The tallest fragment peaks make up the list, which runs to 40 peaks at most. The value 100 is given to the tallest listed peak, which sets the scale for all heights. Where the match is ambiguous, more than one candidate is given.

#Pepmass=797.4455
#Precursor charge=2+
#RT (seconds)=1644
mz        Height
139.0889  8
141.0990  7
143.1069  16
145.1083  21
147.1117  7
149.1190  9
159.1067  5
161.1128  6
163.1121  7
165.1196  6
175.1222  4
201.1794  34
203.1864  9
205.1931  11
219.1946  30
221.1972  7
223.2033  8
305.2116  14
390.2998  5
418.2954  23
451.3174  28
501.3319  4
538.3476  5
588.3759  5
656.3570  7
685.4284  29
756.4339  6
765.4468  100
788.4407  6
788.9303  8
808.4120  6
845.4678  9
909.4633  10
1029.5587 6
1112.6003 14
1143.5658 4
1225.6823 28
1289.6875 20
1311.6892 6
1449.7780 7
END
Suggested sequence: [+304.2054]-IM[+15.9949]NETPHK[+304.2054] - 50% / [+304.2054]-LM[+15.9949]NETPHK[+304.2054] - 50%
Mass alone cannot separate the I and L versions.
Precursor neutral mass: 1592.876 Da
Ion assignments for the first candidate:
451.3174 → y1
588.3759 → y2
685.4284 → y3
1029.5587 → y6
418.2954 → b1
808.4120 → b4
909.4633 → b5
1143.5658 → b7
1112.6003 → y7-CH4SO
501.3319 → b2-CH4SO
845.4678 → b5-CH4SO
390.2998 → a1
765.4468 → p-CH4SO++
788.4407 → p-H2O++
788.9303 → p-NH3++
305.2116 → tag ion

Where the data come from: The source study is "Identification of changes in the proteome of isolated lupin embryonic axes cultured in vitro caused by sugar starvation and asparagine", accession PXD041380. The study covers Lupinus albus and Lupinus mutabilis. The study asks how sugar starvation and asparagine feeding change the proteome of lupin embryonic axes, with a focus on lipid breakdown, peroxisomes and autophagy. Embryonic axes of white lupin and Andean lupin were isolated from imbibed seeds and cultured for 96 h in the dark on Heller medium with or without 60 mM sucrose, each with or without 35 mM asparagine. Proteins were compared by multiplexed iTRAQ labelling in three independent experiments. The sample: material: embryonic axes; time: 96 h in vitro culture; medium: Heller medium. Protein cleavage by trypsin. Tandem mass spectra were obtained on Q Exactive.